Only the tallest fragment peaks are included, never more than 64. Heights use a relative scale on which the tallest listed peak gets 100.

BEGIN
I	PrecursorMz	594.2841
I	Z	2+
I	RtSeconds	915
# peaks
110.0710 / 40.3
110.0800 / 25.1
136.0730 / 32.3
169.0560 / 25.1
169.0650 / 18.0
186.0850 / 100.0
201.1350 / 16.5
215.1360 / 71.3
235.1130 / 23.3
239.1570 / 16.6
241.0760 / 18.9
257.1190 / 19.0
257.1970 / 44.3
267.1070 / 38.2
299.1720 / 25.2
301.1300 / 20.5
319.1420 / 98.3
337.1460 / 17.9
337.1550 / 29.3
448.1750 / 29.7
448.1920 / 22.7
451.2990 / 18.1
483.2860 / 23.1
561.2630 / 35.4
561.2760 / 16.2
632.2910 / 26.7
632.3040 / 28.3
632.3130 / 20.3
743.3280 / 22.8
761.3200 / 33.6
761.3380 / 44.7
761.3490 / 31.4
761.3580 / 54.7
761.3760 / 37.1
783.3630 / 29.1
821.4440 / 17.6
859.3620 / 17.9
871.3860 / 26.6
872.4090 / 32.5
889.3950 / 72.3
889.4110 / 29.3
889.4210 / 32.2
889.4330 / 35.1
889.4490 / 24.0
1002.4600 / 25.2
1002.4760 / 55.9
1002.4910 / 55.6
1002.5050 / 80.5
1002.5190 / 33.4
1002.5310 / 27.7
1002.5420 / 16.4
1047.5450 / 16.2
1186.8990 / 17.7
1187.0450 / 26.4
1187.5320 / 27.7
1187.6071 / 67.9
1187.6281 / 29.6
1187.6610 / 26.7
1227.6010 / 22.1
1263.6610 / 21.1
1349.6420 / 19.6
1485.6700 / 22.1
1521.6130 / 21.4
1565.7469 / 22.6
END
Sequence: GQLQEAIEHY
Probability correct: 99%
Also possible: none
PTMs: none | Share of listed intensity explained: 28% | From protein: UDP-N-acetylglucosamine--peptide N-acetylglucosaminyltransferase 110 kDa subunit (OGT, O15294) | Taxon: Homo sapiens | Neutral mass: 1186.554 Da
Interpreted peaks: 186.09 b2, 319.14 y2, 1002.49 y8, 110.07 imm. H, 561.26 y4, 136.07 imm. Y, 761.35 y6, 448.18 y3, 889.41 y7, 632.30 y5, 871.39 y7-H2O, 299.17 b3, 743.33 y6-H2O, 301.13 y2-H2O

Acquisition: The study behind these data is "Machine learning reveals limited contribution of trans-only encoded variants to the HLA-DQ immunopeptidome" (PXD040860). Sampled organism(s): Homo sapiens. Recorded for this sample: run type: fraction series; strain: IHW09072; material: HLA-homozygous B lymphoblastoid cells; medium: RPMI with 15% fetal bovine serum and sodium pyruvate; extract: HLA-DQ-bound peptides (SPVL3 antibody affinity eluate); fraction: RP-HPLC fraction 21. The analysis was done without digesting the sample with a protease. Measurements were performed with TripleTOF 5600 as the instrument.